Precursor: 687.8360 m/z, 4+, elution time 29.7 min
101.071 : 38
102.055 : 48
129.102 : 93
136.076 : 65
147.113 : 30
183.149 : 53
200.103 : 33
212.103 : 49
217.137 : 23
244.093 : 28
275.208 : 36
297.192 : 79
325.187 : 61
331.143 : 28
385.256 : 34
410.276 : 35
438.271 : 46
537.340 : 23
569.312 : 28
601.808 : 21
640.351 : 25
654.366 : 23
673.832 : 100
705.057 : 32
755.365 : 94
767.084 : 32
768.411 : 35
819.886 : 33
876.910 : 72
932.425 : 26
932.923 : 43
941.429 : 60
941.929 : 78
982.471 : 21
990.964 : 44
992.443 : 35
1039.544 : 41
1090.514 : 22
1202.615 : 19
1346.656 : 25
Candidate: GGPIIMAQVENEYGSYGSDKDYVKK [almost certain]
Chemical formula: C121H186N30O41S
Monoisotopic mass: 2747.3112 Da
Intensity explained: 87%
Backbone bonds with an ion: 16 of 24
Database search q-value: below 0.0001
Protein: Beta-galactosidase (Amuc_1686, B2UM60)
Position in protein: 177-201
Assignments: 101.071 [Imm-Q]; 102.055 [Imm-E]; 129.102 [y1-H2O]; 136.076 [Imm-Y]; 147.113 [y1]; 200.103 [int. AQ]; 212.103 [b3]; 244.093 [int. EN]; 275.208 [y2]; 297.192 [a4]; 325.187 [b4]; 331.143 [int. MAQ]; 410.276 [a5]; 438.271 [b5]; 537.340 [y4]; 569.312 [b6]; 601.808 [y10++]; 640.351 [b7]; 654.366 [int. PIIMAQ]; 673.832 [y12++]; 755.365 [y13++]; 768.411 [b8]; 819.886 [y14++]; 876.910 [y15++]; 932.425 [y16-H2O++]; 932.923 [y16-NH3++]; 941.429 [y16++]; 941.929 [y16++ M+1]; 990.964 [y17++]; 1039.544 [y9]; 1090.514 [y19++]; 1202.615 [y10]; 1346.656 [y12]

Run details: Organism(s): Akkermansia muciniphila ATCC BAA-835. Conditions of this sample: strain: MucT (ATCC BAA-835); material: cells; medium: basal medium; treatment: vehicle control; time: 12 h. The digestion used trypsin. How were the spectra acquired? On Orbitrap Exploris 480, using HCD.